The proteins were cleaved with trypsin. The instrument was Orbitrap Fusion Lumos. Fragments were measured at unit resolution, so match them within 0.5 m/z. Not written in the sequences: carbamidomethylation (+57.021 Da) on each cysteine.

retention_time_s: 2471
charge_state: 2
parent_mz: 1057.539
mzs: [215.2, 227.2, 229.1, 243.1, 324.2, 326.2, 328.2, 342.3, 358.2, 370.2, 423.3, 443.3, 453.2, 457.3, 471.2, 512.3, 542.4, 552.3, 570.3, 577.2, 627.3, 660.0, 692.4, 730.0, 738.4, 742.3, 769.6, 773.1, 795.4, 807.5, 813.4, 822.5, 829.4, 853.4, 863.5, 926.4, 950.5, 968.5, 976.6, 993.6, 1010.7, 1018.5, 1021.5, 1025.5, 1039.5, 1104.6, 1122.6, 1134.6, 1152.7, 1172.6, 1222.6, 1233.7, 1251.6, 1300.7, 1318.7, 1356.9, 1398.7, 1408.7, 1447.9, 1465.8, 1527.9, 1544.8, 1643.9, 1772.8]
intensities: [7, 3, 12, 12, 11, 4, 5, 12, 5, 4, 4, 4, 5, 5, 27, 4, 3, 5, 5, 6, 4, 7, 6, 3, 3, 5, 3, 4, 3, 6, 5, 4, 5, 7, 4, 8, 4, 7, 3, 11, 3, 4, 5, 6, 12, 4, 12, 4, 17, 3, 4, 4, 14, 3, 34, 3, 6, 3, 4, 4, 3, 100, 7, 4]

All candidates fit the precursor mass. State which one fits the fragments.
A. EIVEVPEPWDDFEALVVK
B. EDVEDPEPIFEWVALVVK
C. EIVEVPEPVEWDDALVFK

C
Count of matched b and y ions: 12 for A, 1 for B and 17 for C.

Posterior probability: 99%
Annotated peaks: 215.2 (a2) | 243.1 (b2) | 324.2 (b3-H2O) | 342.3 (b3) | 443.3 (a4) | 453.2 (b4-H2O) | 471.2 (b4) | 542.4 (a5) | 552.3 (b5-H2O) | 570.3 (b5) | 660.0 (y11 2+) | 692.4 (y6) | 773.1 (y13 2+) | 807.5 (y7) | 822.5 (y14 2+) | 993.6 (y8) | 1122.6 (y9) | 1300.7 (y11-H2O) | 1318.7 (y11) | 1447.9 (y12) | 1544.8 (y13) | 1643.9 (y14) | 1772.8 (y15)